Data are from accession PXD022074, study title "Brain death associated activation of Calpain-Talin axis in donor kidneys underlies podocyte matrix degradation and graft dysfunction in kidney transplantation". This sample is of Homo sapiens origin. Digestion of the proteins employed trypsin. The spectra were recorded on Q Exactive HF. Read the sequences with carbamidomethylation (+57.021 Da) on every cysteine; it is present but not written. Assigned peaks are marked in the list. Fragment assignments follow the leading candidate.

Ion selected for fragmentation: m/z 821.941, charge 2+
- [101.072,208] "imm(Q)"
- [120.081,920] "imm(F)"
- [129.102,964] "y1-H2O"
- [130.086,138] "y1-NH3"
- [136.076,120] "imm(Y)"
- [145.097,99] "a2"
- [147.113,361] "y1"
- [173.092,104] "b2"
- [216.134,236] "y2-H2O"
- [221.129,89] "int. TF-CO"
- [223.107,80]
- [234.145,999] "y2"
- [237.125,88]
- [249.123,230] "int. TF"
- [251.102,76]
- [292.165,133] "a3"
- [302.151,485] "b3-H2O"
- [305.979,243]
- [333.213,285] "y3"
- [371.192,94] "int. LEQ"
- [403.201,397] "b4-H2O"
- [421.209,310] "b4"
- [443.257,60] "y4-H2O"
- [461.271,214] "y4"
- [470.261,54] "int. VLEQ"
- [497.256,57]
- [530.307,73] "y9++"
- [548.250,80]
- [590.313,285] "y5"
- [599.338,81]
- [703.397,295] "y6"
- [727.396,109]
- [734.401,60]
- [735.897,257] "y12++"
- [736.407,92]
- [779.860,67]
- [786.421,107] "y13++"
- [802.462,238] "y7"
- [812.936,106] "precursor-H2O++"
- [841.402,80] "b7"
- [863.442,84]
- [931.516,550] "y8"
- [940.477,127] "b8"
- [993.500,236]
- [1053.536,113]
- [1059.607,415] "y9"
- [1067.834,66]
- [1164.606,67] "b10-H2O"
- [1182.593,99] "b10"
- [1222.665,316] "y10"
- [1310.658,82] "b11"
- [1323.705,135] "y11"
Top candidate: ATFTYKEVLEQVSK [high, 99%]
Modified residues: none; Theoretical neutral mass: 1641.8614 Da; Matched intensity: 86%; Cleavages seen: 13 of 13; Protein's organism: Homo sapiens